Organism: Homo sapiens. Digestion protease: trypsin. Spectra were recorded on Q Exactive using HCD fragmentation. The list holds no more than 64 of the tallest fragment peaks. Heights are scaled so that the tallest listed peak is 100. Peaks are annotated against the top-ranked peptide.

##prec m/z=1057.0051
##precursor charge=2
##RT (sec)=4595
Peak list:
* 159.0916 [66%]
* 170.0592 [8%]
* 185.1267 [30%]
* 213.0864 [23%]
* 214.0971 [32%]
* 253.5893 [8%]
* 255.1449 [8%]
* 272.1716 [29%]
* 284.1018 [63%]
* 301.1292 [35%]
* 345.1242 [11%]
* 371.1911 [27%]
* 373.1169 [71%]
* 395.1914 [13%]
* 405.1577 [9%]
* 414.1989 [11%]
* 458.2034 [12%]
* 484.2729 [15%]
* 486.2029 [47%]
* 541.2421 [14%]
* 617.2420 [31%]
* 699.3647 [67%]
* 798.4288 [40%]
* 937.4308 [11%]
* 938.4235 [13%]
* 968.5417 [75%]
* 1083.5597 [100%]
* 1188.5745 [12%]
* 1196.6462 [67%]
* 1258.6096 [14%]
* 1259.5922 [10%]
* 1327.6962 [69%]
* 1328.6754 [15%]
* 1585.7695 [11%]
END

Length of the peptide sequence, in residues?
A total of 18 residues.

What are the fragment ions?
185.1267 [y1], 371.1911 [y3], 484.2729 [y4], 699.3647 [y6], 798.4288 [y7], 968.5417 [y9], 1083.5597 [y10], 1196.6462 [y11], 1327.6962 [y12], 301.1292 [b2], 284.1018 [b2-17], 213.0864 [internal PD], 373.1169 [internal PDC(cam)], 486.2029 [internal PDC(cam)L], 617.2420 [internal PDC(cam)LM], 159.0916 [imm. W]

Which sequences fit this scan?
WNPDC(cam)LMIDGLVSQLGER(+10)
ID confidence: very high, 99%

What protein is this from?
Protein ELYS (AHCTF1, Q8WYP5), residues 718 to 735.

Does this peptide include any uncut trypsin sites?
There are none.